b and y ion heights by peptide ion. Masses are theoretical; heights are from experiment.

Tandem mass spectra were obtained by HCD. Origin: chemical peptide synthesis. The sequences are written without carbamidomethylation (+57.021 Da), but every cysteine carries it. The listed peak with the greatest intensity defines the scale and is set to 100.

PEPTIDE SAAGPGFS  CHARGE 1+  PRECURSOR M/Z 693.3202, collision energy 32
159.076 3 b(2);
230.114 4 b(3);
253.118 16 y(2);
287.135 4 b(4);
310.140 2 y(3);
407.193 100 y(4);
441.209 5 b(6);
464.214 38 y(5);
535.251 9 y(6);
588.278 9 b(7)

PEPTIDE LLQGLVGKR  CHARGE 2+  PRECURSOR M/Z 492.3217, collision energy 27
175.119 8 y(1);
227.175 36 b(2);
303.214 1 y(2);
355.234 13 b(3);
360.235 18 y(3);
379.238 71 y(7)++;
412.255 6 b(4);
435.780 50 y(8)++;
459.304 22 y(4);
525.340 4 b(5);
572.388 8 y(5);
624.408 2 b(6);
629.409 81 y(6);
681.429 1 b(7);
757.468 100 y(7);
870.552 6 y(8)

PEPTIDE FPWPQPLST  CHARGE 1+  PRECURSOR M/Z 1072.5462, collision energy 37
120.066 2 y(1);
207.098 16 y(2);
245.128 55 b(2);
320.182 7 y(3);
417.234 100 y(4);
431.208 40 b(3);
528.261 16 b(4);
545.293 12 y(5);
642.346 13 y(6);
656.319 7 b(5);
828.425 3 y(7)

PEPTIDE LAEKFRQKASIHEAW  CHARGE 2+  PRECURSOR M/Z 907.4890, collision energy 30
185.128 4 b(2);
205.097 6 y(1);
542.236 39 y(4);
636.875 2 b(11)++;
655.320 4 y(5);
705.404 63 b(12)++;
742.352 8 y(6);
745.436 5 b(6);
750.907 7 y(12)++;
769.926 96 b(13)++;
805.444 100 b(14)++;
813.389 6 y(7);
850.947 4 y(14)++;
873.494 5 b(7);
1001.589 13 b(8);
1072.626 11 b(9);
1159.658 5 b(10);
1225.644 3 y(10);
1272.742 24 b(11);
1409.801 4 b(12)

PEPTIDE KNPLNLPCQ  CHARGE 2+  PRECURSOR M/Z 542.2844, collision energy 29
147.076 49 y(1);
243.145 9 b(2);
307.107 22 y(2);
340.198 1 b(3);
340.708 3 b(6)++;
389.235 3 b(7)++;
404.160 100 y(3);
453.282 7 b(4);
517.244 18 y(4);
567.325 10 b(5);
631.287 2 y(5);
680.409 38 b(6);
777.462 4 b(7);
841.424 9 y(7);
937.492 13 b(8)

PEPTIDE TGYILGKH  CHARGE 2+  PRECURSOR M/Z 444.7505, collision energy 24
156.077 100 y(1);
159.076 19 b(2);
284.172 4 y(2);
322.140 55 b(3);
341.193 29 y(3);
365.716 42 y(6)++;
394.227 23 y(7)++;
435.224 24 b(4);
454.277 59 y(4);
548.308 11 b(5);
567.361 49 y(5);
605.329 5 b(6);
730.425 17 y(6);
733.424 7 b(7);
787.446 11 y(7)

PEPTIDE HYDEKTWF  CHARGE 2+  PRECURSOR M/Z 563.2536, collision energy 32
166.086 18 y(1);
301.130 100 b(2);
352.166 29 y(2);
387.674 14 b(6)++;
416.156 27 b(3);
480.714 30 b(7)++;
545.199 46 b(4);
673.294 66 b(5);
774.342 26 b(6);
825.378 10 y(6);
988.441 29 y(7)

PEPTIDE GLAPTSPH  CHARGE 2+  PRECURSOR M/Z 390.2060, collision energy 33
156.077 52 y(1);
171.113 85 b(2);
242.150 7 b(3);
253.130 100 y(2);
269.635 79 y(5)++;
305.153 2 y(6)++;
340.162 23 y(3);
441.209 32 y(4);
538.262 41 y(5);
609.299 15 y(6)

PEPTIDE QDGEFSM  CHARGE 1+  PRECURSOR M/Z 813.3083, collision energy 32
237.090 100 y(2);
301.114 36 b(3);
384.159 52 y(3);
430.157 27 b(4);
513.201 19 y(4);
577.225 17 b(5)